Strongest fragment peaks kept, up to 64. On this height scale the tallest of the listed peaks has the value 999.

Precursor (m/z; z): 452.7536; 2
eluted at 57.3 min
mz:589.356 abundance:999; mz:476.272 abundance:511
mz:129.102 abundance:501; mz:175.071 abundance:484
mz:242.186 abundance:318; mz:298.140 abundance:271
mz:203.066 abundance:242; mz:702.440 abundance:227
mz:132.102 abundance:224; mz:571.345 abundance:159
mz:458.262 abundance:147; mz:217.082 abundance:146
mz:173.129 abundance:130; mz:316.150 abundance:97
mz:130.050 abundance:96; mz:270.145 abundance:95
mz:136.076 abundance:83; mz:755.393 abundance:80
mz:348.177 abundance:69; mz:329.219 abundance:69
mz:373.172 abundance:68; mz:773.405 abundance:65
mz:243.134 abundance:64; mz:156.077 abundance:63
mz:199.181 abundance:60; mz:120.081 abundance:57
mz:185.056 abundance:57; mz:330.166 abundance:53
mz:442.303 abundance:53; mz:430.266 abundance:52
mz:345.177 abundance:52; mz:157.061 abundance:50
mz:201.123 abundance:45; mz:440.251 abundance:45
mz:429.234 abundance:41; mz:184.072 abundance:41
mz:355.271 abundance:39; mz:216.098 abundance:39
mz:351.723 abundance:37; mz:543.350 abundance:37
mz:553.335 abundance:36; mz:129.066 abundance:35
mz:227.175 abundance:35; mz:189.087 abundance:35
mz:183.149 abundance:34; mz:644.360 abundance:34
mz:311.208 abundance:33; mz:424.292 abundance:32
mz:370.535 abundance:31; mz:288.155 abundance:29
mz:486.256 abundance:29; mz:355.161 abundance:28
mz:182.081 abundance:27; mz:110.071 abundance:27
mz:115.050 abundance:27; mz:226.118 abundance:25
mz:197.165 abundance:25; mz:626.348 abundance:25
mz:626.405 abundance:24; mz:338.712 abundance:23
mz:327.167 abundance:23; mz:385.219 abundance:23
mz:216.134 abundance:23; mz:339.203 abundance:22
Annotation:
  132.102 y1+ +L
  348.177 y3+ +SE
  476.272 y4+ +K
  589.356 y5+ +L
  702.440 y6+ +I
  351.723 y6++
  203.066 b2+ +DS
  316.150 b3+ +I
  429.234 b4+ +L
  644.360 b6+ +KS
  773.405 b7+ +E
  243.134 y2-H2O+
  330.166 y3-H2O+
  458.262 y4-H2O+
  571.345 y5-H2O+
  185.056 b2-H2O+
  298.140 b3-H2O+
  626.348 b6-H2O+
  755.393 b7-H2O+
  175.071 a2+
  288.155 a3+
  173.129 int(SI-CO)
  189.087 int(SE-CO)
  199.181 int(IL-CO)
  201.123 int(SI)
  216.134 int(KS)
  217.082 int(SE)
  227.175 int(IL)
  242.186 int(LK)
  311.208 int(LKS-H2O)
  327.167 int(KSE-H2O)
  329.219 int(LKS)
  345.177 int(KSE)
  355.271 int(ILK)
  442.303 int(SILK)
Suggested sequence: DSILKSEL, 99%
Modifications: none; Molecular formula: C39H69N9O15; Theoretical neutral mass: 903.4913 Da; Matched intensity: 75%; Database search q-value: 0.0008; Organism: Homo sapiens; Observed mass: 903.493 Da; Order not fixed by the main ion series: D1-S2

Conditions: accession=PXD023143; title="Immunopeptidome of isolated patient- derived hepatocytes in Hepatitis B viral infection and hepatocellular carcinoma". Material from Homo sapiens was analysed. Recorded for this sample: extract: HLA-I bound peptides (immunoprecipitation). No protease was used to prepare these peptides. MS2 spectra: HCD, acquired on Orbitrap Fusion Lumos.